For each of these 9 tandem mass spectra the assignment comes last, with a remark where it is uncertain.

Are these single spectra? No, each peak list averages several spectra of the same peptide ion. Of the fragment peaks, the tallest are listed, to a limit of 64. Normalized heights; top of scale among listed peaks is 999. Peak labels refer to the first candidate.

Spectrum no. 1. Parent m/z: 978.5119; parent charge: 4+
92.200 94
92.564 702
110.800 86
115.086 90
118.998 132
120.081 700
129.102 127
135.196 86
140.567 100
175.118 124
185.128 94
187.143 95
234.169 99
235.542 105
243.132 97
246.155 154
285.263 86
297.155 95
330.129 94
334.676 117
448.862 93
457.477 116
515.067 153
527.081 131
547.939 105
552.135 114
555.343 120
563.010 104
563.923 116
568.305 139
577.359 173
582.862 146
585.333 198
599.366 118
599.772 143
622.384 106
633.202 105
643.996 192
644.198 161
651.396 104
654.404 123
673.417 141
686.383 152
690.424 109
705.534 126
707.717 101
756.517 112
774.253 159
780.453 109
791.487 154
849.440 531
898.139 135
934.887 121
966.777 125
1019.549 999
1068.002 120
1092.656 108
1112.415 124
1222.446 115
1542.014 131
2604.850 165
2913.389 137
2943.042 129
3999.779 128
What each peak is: [(175.118, "y(1)"), (246.155, "y(2)"), (585.333, "y(5)"), (686.383, "y(6)"), (849.440, "y(7)"), (1019.549, "y(9)"), (1068.002, "b(20)^2+"), (568.305, "y(5)-NH3"), (120.081, "imm. F")]
Match: IC[Carbamidomethyl]GGAENVVKTETQQTFVN[Deamidated]GLLGFITLGIYTPLEAR 0.45; else IC[Carbamidomethyl]GGAEN[Deamidated]VVKTETQQTFVNGLLGFITLGIYTPLEAR 0.15
The fragments leave the site open.

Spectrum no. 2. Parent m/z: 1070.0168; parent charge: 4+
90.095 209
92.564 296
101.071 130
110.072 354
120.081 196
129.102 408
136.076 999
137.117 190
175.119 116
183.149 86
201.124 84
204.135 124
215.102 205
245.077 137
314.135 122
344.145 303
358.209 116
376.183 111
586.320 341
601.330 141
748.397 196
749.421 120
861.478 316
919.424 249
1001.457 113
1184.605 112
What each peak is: [(358.209, "y(4)"), (601.330, "y(7)"), (748.397, "y(8)"), (861.478, "y(9)"), (129.102, "y(1)-H2O"), (201.124, "int TV"), (215.102, "int DV"), (344.145, "int IDN[Deamidated]"), (101.071, "imm. Q"), (110.072, "imm. H"), (120.081, "imm. F"), (136.076, "imm. Y")]
Match: ITTSHYDVGGAAIDN[Deamidated]HGQPLPPATVEGCEQADAVLFGSVGGPK 0.60

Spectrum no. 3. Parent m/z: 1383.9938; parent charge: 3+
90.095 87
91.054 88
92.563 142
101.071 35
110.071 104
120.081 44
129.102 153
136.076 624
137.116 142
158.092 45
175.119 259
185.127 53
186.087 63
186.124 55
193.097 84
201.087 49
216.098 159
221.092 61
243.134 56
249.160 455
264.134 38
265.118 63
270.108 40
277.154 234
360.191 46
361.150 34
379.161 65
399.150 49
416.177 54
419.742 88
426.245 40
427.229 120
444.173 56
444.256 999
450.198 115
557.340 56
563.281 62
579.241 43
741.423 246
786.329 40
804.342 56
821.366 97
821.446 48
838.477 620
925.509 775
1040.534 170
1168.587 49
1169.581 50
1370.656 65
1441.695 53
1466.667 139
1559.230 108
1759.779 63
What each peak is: [(175.119, "y(1)"), (444.256, "y(4)"), (557.340, "y(5)"), (741.423, "y(7)"), (838.477, "y(8)"), (419.742, "y(8)^2+"), (925.509, "y(9)"), (1040.534, "y(10)"), (1168.587, "y(11)"), (1370.656, "y(13)"), (1441.695, "y(14)"), (1759.779, "y(17)"), (1466.667, "y(28)^2+"), (1559.230, "y(30)^2+"), (277.154, "b(2)"), (563.281, "b(5)"), (821.366, "b(7)"), (158.092, "y(1)-NH3"), (426.245, "y(4)-H2O"), (427.229, "y(4)-NH3"), (821.446, "y(8)-NH3"), (360.191, "b(3)-H2O"), (804.342, "b(7)-NH3"), (249.160, "a(2)"), (186.087, "int NA"), (186.124, "int GK"), (201.087, "int AE"), (216.098, "int TN"), (243.134, "int EL"), (265.118, "int YT"), (361.150, "int YTN-H2O"), (379.161, "int YTN"), (416.177, "int TNAE"), (444.173, "int NAEE"), (450.198, "int YTNA"), (101.071, "imm. Q"), (120.081, "imm. F"), (136.076, "imm. Y"), (1169.581, "y(11) isotope")]
Match: IYTNAEELVGKPFRDLGEVSGDSCQASN[Deamidated]QDSPPSIPTAR 0.90

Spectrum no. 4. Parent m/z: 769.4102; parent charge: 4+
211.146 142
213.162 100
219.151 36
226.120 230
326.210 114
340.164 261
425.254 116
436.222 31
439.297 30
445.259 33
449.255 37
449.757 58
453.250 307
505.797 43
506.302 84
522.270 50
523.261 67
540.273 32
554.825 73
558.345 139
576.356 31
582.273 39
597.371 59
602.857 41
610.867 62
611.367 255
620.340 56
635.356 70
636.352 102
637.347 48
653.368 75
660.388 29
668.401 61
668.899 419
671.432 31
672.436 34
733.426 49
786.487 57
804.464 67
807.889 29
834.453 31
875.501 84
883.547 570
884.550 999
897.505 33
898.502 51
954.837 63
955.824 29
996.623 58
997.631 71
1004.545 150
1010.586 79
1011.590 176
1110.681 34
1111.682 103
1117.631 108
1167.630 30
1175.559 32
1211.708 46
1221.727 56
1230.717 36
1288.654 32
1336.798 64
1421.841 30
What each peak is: [(620.340, "y(5)"), (733.426, "y(6)"), (804.464, "y(7)"), (875.501, "y(8)"), (1004.545, "y(9)"), (1117.631, "y(10)"), (1230.717, "y(11)"), (834.453, "y(22)^3+"), (954.837, "y(25)^3+"), (213.162, "b(2)")]
Match: IVFVDVRPDTMNINETLIEAAITDKTR 0.90

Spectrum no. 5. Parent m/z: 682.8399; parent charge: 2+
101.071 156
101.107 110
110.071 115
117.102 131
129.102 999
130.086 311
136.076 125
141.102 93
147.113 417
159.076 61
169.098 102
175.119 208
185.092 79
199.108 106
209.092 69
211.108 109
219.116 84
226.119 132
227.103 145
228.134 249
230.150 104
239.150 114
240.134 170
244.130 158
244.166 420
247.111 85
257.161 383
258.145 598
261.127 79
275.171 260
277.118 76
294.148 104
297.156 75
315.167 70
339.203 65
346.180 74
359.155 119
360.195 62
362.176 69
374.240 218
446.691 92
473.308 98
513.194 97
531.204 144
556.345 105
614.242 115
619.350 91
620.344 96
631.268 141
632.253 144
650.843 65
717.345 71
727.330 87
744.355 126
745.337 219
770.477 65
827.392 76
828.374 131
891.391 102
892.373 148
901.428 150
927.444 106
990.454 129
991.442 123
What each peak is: [(147.113, "y(1)"), (275.171, "y(2)"), (374.240, "y(3)"), (473.308, "y(4)"), (620.344, "y(5)"), (244.130, "b(2)"), (359.155, "b(3)"), (531.204, "b(5)"), (632.253, "b(6)"), (745.337, "b(7)"), (892.373, "b(8)"), (446.691, "b(8)^2+"), (991.442, "b(9)"), (129.102, "y(1)-H2O"), (130.086, "y(1)-NH3"), (257.161, "y(2)-H2O"), (258.145, "y(2)-NH3"), (556.345, "y(5)-CH4SO"), (770.477, "y(7)-CH4SO"), (226.119, "b(2)-H2O"), (227.103, "b(2)-NH3"), (513.194, "b(5)-H2O"), (614.242, "b(6)-H2O"), (727.330, "b(7)-H2O"), (828.374, "b(8)-CH4SO"), (927.444, "b(9)-CH4SO"), (101.107, "a(1)"), (717.345, "a(7)"), (650.843, "precursor-CH4SO^2+"), (346.180, "int M[Oxidation]VV"), (360.195, "int IM[Oxidation]V"), (362.176, "int TIM[Oxidation]"), (101.071, "imm. Q")]
Match: KDDGN[Deamidated]TIM[Oxidation]VVQK 0.99

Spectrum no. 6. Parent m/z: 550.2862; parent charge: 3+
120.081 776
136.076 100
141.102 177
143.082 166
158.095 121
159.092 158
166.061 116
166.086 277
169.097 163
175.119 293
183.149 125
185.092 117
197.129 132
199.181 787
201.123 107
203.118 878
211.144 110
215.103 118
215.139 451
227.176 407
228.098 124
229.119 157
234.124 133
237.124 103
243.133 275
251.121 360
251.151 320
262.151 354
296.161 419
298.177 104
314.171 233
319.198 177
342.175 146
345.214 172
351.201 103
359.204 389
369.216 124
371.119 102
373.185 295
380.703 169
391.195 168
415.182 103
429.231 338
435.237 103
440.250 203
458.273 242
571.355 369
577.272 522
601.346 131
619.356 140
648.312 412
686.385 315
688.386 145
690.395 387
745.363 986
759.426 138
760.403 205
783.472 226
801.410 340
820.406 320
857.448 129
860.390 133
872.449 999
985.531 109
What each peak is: [(175.119, "y(1)"), (262.151, "y(2)"), (391.195, "y(3)"), (577.272, "y(4)"), (648.312, "y(5)"), (745.363, "y(6)"), (373.185, "y(6)^2+"), (860.390, "y(7)"), (251.151, "b(2)"), (619.356, "b(6)"), (690.395, "b(7)"), (158.095, "y(1)-NH3"), (601.346, "b(6)-H2O"), (298.177, "int PLS"), (369.216, "int PLSA"), (435.237, "int HPLS"), (440.250, "int PLSAA"), (159.092, "imm. W")]
Match: IHPLSAAVDPAWESR 0.99

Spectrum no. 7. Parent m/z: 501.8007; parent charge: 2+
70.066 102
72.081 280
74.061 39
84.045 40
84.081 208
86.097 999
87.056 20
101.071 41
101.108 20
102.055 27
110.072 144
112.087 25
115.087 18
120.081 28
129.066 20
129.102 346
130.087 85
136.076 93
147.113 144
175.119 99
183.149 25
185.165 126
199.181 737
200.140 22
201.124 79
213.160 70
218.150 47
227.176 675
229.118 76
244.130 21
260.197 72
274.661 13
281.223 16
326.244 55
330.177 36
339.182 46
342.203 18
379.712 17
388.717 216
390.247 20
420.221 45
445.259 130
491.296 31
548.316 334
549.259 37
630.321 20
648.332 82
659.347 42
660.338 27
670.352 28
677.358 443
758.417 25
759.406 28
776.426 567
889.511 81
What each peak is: [(147.113, "y(1)"), (390.247, "y(3)"), (491.296, "y(4)"), (548.316, "y(5)"), (274.661, "y(5)^2+"), (677.358, "y(6)"), (339.182, "y(6)^2+"), (776.426, "y(7)"), (388.717, "y(7)^2+"), (889.511, "y(8)"), (445.259, "y(8)^2+"), (227.176, "b(2)"), (326.244, "b(3)"), (129.102, "y(1)-H2O"), (130.087, "y(1)-NH3"), (659.347, "y(6)-H2O"), (660.338, "y(6)-NH3"), (330.177, "y(6)-H2O^2+"), (758.417, "y(7)-H2O"), (759.406, "y(7)-NH3"), (379.712, "y(7)-H2O^2+"), (199.181, "a(2)"), (185.165, "int LV-CO"), (201.124, "int VE-CO"), (213.160, "int LV"), (229.118, "int VE"), (342.203, "int LVE"), (72.081, "imm. V"), (74.061, "imm. T"), (84.045, "imm. E-H2O"), (84.081, "imm. K-NH3"), (86.097, "imm. L/I"), (101.108, "imm. K"), (102.055, "imm. E"), (112.087, "imm. R-NH3")]
Match: ILVEGTSRK 0.99

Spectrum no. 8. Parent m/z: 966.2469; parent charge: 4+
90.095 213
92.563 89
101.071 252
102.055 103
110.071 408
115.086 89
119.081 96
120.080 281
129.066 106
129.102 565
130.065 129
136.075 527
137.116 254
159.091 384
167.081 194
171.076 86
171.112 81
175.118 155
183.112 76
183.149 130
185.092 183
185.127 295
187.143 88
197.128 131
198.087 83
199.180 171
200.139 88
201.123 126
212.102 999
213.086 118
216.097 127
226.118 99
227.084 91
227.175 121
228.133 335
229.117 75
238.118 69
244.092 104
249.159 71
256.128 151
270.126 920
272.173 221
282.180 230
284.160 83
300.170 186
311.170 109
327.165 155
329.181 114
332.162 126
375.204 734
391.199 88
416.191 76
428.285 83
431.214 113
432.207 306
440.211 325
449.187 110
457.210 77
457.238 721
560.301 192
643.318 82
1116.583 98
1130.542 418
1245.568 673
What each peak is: [(432.207, "y(5)"), (560.301, "y(6)"), (228.133, "b(2)"), (329.181, "b(3)"), (457.238, "b(4)"), (643.318, "b(5)"), (311.170, "b(3)-H2O"), (440.211, "b(4)-NH3"), (200.139, "a(2)"), (238.118, "int PSA-H2O"), (256.128, "int PSA"), (327.165, "int PSAA"), (416.191, "int TQW"), (101.071, "imm. Q"), (102.055, "imm. E"), (110.071, "imm. H"), (120.080, "imm. F"), (159.091, "imm. W")]
Match: INTQWLLTSGTTEAN[Deamidated]AWKSTLVGHDTFTKVKPSAAS 0.60

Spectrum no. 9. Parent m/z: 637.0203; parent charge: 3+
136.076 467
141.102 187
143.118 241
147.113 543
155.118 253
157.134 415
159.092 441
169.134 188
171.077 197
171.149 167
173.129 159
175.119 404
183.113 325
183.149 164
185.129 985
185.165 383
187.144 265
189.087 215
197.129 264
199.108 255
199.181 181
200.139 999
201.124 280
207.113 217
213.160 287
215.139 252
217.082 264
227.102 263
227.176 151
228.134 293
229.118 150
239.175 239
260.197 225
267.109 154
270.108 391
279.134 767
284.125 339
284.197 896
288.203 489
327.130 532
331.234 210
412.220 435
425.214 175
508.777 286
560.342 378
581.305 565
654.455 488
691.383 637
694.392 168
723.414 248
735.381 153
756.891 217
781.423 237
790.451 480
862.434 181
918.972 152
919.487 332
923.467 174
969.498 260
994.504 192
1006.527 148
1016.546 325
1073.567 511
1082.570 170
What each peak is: [(147.113, "y(1)"), (260.197, "y(2)"), (331.234, "y(3)"), (560.342, "y(5)"), (691.383, "y(6)"), (790.451, "y(7)"), (919.487, "y(8)"), (1016.546, "y(9)"), (508.777, "y(9)^2+"), (1073.567, "y(10)"), (756.891, "y(15)^2+"), (185.129, "b(2)"), (284.197, "b(3)"), (157.134, "a(2)"), (228.134, "int GIG"), (270.108, "int PGD"), (284.125, "int GPE"), (327.130, "int PGDG")]
Match: IAVLPGDGIGPEVMTQALK 0.99

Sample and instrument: Sample from Escherichia coli. Fragmentation: HCD.